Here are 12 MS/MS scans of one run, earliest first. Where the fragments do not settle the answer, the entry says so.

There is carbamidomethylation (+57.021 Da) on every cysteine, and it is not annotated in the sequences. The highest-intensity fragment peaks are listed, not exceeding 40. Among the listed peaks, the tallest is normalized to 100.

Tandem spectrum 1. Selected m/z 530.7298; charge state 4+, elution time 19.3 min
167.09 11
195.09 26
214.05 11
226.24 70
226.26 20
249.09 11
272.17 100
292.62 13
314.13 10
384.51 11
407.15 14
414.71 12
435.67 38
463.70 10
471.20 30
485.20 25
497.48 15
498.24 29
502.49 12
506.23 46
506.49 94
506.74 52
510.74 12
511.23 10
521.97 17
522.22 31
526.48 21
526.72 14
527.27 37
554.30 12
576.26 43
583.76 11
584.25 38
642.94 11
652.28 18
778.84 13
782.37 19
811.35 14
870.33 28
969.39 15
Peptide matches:
* GHHHDGGDGVPQHHVNS[+79.9663]PR	90%
Matched peaks:
167.09	a2
195.09	b2
272.17	y2
292.62	b5(2+)
314.13	b3-H2O
384.51	y9(3+)
407.15	b8(2+)
414.71	y7-H3PO4(2+)
435.67	b9(2+)
463.70	y7(2+)
485.20	b10(2+)
506.23	parent-H3PO4(4+)
506.49	parent-H3PO4(4+)+i
506.74	parent-H3PO4(4+)+2i
526.48	parent-NH3(4+)
526.72	parent-NH3(4+)+i
527.27	y9-H3PO4(2+)
554.30	y5-H3PO4
576.26	y9(2+)
652.28	y5
870.33	b9
969.39	b10

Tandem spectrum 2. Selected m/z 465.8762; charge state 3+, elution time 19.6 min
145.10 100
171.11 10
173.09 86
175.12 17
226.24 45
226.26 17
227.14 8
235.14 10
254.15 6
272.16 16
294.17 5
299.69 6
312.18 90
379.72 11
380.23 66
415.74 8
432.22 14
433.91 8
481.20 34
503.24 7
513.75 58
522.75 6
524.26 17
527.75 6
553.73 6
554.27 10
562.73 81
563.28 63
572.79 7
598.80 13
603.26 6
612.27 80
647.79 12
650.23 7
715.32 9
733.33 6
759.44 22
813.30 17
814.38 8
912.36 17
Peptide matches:
* TAVYGGRS[+79.9663]PDHR	99%
Matched peaks:
145.10	a2
171.11	int(AV)
173.09	b2
175.12	y1
254.15	b3-H2O
272.16	b3
294.17	y2-H2O
312.18	y2
432.22	y8-H3PO4(2+)
481.20	y8(2+)
513.75	y9-H3PO4(2+)
524.26	y4
553.73	y9-H2O(2+)
562.73	y9(2+)
563.28	y10-H3PO4(2+)
598.80	y11-H3PO4(2+)
603.26	y10-H2O(2+)
612.27	y10(2+)
647.79	y11(2+)

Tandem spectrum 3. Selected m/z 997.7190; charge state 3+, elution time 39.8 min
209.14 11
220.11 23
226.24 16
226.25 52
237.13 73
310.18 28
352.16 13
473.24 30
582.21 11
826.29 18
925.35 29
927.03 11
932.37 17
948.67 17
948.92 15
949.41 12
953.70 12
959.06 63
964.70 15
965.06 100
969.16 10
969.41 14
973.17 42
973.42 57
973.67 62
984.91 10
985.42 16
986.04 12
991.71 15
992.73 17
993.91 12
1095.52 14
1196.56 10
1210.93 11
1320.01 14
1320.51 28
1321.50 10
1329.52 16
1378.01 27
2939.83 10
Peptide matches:
* VHDDDEDVS[+79.9663]SEDENETHNSNAVYYK	45%
* VHDDDEDVSS[+79.9663]EDENETHNSNAVYYK	45%
The doubt is over which residue is modified.
Matched peaks under the best match:
209.14	a2
237.13	b2
310.18	y2
352.16	b3
473.24	y3
582.21	b5
826.29	b7
925.35	b8
964.70	y24(3+)
965.06	parent-H3PO4(3+)
984.91	y17-H3PO4(2+)
985.42	y17-H3PO4(2+)+i
991.71	parent-H2O(3+)
1095.52	y9
1196.56	y10
1320.51	y22(2+)
1378.01	y23(2+)

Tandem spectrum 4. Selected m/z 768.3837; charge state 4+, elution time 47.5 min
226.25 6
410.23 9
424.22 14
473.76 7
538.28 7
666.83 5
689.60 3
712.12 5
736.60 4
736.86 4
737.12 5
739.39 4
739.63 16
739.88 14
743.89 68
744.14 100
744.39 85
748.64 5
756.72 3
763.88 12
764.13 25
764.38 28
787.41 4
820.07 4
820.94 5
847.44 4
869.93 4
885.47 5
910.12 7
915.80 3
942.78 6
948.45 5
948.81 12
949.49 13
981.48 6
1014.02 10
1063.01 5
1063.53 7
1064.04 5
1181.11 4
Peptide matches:
* KVQEQPHVEQESAFSTRPSPARPVS[+79.9663]AK	30%
* KVQEQPHVEQESAFSTRPS[+79.9663]PARPVSAK	30%
* KVQEQPHVEQES[+79.9663]AFSTRPSPARPVSAK	15%
* KVQEQPHVEQESAFS[+79.9663]TRPSPARPVSAK	10%
The doubt is over which residue is modified.
Matched peaks under the best match:
424.22	b7(2+)
473.76	b8(2+)
538.28	b9(2+)
666.83	b11(2+)
736.86	b13-H2O(2+)
743.89	parent-H3PO4(4+)
744.14	parent-H3PO4(4+)+i
744.39	parent-H3PO4(4+)+2i
763.88	parent-H2O(4+)
764.13	parent-NH3(4+)
764.38	parent-NH3(4+)+i
820.07	y22(3+)
820.94	y16-H3PO4(2+)
847.44	b7
869.93	y16(2+)
885.47	y17-H3PO4(2+)
948.45	y25(3+)
949.49	y18-H3PO4(2+)
981.48	y26(3+)
1014.02	y19-H3PO4(2+)
1063.01	y19(2+)

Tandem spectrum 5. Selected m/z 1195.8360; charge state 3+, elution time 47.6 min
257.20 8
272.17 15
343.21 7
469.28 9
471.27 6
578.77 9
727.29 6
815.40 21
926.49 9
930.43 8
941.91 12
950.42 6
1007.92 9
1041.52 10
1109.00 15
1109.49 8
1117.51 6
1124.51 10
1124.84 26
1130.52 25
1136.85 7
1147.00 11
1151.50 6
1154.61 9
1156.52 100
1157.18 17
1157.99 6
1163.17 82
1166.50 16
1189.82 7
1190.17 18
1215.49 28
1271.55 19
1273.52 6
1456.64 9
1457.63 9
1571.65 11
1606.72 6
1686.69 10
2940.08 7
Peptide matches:
* KKPDKDVDDLS[+79.9663]QSS[+79.9663]PVDDNADPEDSQEQAPR	45%
* KKPDKDVDDLSQS[+79.9663]S[+79.9663]PVDDNADPEDSQEQAPR	40%
* KKPDKDVDDLS[+79.9663]QS[+79.9663]SPVDDNADPEDSQEQAPR	10%
The doubt is over which residue is modified.
Matched peaks under the best match:
257.20	b2
272.17	y2
343.21	y3
469.28	b4
471.27	y4
578.77	y10(2+)
815.40	y7
926.49	b8
930.43	y8
941.91	y17(2+)
950.42	b16(2+)
1007.92	b17(2+)
1041.52	b9
1109.00	b20-H3PO4(2+)
1154.61	b10
1156.52	y10
1157.99	b20(2+)
1163.17	parent-H3PO4(3+)
1166.50	b21-H3PO4(2+)
1189.82	parent-H2O(3+)
1190.17	parent-NH3(3+)
1215.49	b21(2+)
1271.55	y11
1456.64	y13
1457.63	y13+i
1571.65	y14
1686.69	y15

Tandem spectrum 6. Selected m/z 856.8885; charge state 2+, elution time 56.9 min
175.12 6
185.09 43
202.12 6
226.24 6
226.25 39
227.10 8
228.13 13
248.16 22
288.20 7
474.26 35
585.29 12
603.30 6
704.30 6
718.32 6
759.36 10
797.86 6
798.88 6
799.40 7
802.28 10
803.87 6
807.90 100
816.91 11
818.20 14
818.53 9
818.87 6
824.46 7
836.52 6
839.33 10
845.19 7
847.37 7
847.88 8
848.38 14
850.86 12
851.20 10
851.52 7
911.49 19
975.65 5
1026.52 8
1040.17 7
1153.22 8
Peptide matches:
* TRS[+79.9663]FDDSPPAAAELR	55%
* T[+79.9663]RSFDDSPPAAAELR	35%
The doubt is over which residue is modified.
Matched peaks under the best match:
175.12	y1
288.20	y2
704.30	b6-H3PO4
802.28	b6
807.90	parent-H3PO4(2+)
824.46	y8
847.88	parent-H2O(2+)
848.38	parent-H2O(2+)+i
911.49	y9
1026.52	y10

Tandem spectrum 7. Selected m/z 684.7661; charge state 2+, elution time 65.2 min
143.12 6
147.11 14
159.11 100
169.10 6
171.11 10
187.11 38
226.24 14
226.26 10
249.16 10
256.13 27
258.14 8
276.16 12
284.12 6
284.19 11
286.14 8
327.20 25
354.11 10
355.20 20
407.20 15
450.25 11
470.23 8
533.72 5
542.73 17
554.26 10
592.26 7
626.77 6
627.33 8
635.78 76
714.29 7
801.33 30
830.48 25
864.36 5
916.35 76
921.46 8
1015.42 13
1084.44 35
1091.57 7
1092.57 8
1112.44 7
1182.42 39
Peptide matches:
* SVS[+79.9663]VDSCFMEK	99%
Matched peaks:
147.11	y1
159.11	a2
169.10	b2-H2O
187.11	b2
256.13	b3-H3PO4
258.14	y2-H2O
276.16	y2
354.11	b3
355.20	b4-H3PO4
407.20	y3
470.23	b5-H3PO4
542.73	y9-H3PO4(2+)
554.26	y4
592.26	y10-H3PO4(2+)
635.78	parent-H3PO4(2+)
714.29	y5
801.33	y6
864.36	b8-H3PO4
916.35	y7
1015.42	y8
1084.44	y9-H3PO4
1182.42	y9

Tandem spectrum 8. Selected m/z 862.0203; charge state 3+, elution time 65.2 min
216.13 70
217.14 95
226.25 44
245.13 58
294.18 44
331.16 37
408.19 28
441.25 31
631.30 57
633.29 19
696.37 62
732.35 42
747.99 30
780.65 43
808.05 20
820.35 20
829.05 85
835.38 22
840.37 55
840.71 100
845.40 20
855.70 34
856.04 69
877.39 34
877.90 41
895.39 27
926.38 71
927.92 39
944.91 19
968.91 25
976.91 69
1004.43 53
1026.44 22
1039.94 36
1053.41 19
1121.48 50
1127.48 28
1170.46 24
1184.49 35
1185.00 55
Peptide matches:
* LMYAASDNEEDVM[+15.9949]QDVKEDS[+79.9663]AK	55%
* LMYAAS[+79.9663]DNEEDVM[+15.9949]QDVKEDSAK	5%
The doubt is over which residue is modified.
Matched peaks under the best match:
217.14	a2
245.13	b2
408.19	b3
780.65	y20(3+)
968.91	y17-H3PO4(2+)
1004.43	y18-H3PO4(2+)
1039.94	y19-H3PO4(2+)
1053.41	y18(2+)
1121.48	y20-H3PO4(2+)
1170.46	y20(2+)

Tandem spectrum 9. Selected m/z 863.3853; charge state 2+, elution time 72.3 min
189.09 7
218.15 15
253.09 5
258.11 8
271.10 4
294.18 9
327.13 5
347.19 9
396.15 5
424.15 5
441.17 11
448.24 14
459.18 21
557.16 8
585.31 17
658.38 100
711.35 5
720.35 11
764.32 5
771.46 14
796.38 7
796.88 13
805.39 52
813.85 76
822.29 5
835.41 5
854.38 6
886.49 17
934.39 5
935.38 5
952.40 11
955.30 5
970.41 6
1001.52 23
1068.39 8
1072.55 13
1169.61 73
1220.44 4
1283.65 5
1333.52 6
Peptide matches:
* STS[+79.9663]SNPADDIPLTEAK	60%
* STSS[+79.9663]NPADDIPLTEAK	40%
The doubt is over which residue is modified.
Matched peaks under the best match:
189.09	b2
218.15	y2
258.11	b3-H3PO4
347.19	y3
448.24	y4
459.18	b5-H3PO4
557.16	b5
585.31	y11(2+)
658.38	y6
720.35	y14-H3PO4(2+)
771.46	y7
854.38	parent-H2O(2+)
886.49	y8
955.30	b9
970.41	b10-H3PO4
1001.52	y9
1068.39	b10
1072.55	y10
1169.61	y11
1283.65	y12

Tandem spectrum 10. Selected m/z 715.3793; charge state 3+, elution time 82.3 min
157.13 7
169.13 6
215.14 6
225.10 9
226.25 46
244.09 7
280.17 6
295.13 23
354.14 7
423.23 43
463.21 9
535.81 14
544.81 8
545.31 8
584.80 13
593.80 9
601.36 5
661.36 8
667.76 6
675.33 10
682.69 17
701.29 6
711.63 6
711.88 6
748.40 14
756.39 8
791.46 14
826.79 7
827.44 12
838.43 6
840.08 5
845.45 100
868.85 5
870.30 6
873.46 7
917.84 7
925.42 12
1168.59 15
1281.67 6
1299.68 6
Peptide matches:
* INVRPGT[+79.9663]APVTIPSSATLNR	90%
Matched peaks:
215.14	int(TI)
423.23	y8(2+)
544.81	b11-H3PO4(2+)
545.31	b11-H3PO4(2+)+i
584.80	b11-H2O(2+)
593.80	b11(2+)
601.36	b12-H3PO4(2+)
661.36	y6
748.40	y7
791.46	b8-H3PO4
827.44	y8-H2O
845.45	y8
1168.59	b11-H2O
1281.67	b12-H2O
1299.68	b12

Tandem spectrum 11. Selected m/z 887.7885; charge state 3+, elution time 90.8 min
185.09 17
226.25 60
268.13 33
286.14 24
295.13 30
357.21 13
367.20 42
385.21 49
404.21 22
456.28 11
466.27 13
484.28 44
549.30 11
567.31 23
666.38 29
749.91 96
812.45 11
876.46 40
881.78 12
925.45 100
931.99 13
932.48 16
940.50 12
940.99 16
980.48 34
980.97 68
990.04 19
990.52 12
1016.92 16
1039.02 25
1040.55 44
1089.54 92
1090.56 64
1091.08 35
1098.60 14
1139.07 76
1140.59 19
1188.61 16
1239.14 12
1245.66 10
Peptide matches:
* SPTVVTVQPSS[+79.9663]PRFPISTPTAGAQR	80%
* SPTVVTVQPS[+79.9663]SPRFPISTPTAGAQR	10%
The doubt is over which residue is modified.
Matched peaks under the best match:
185.09	b2
268.13	b3-H2O
286.14	b3
357.21	a4
367.20	b4-H2O
385.21	b4
456.28	a5
466.27	b5-H2O
484.28	b5
567.31	b6-H2O
666.38	b7-H2O
749.91	y14(2+)
812.45	b8
876.46	y17-H3PO4(2+)
881.78	parent-H2O(3+)
925.45	y17(2+)
940.50	y18-H3PO4(2+)
940.99	y18-H3PO4(2+)+i
980.48	y18-H2O(2+)
980.97	y18-NH3(2+)
990.04	y19-H3PO4(2+)
1039.02	y19(2+)
1040.55	y20-H3PO4(2+)
1089.54	y20(2+)
1098.60	y11
1139.07	y21(2+)
1188.61	y22(2+)
1239.14	y23(2+)
1245.66	y12

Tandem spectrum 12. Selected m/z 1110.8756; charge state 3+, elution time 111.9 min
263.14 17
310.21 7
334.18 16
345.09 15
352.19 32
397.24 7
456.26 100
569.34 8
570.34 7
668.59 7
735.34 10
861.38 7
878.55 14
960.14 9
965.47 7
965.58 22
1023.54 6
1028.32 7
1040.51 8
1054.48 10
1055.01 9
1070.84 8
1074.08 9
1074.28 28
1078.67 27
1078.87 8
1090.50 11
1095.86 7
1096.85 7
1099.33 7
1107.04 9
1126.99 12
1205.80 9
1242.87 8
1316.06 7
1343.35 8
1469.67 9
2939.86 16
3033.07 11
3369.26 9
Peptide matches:
* S[+79.9663]QSGPVDATTSSSPLSDSPSGNLISPVLIPPSR	15%
* SQSGPVDATTSSSPLSDS[+79.9663]PSGNLISPVLIPPSR	10%
* SQSGPVDATTSSS[+79.9663]PLSDSPSGNLISPVLIPPSR	10%
* SQS[+79.9663]GPVDATTSSSPLSDSPSGNLISPVLIPPSR	5%
The doubt is over which residue is modified.
Matched peaks under the best match:
310.21	int(PVL)
397.24	int(ISPV)
456.26	y4
569.34	y5
878.55	y8
965.58	y9
1078.67	y10

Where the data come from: The sample was obtained from Arabidopsis thaliana. The proteins had been digested by trypsin. Spectra were acquired by HCD fragmentation; the instrument was Q Exactive.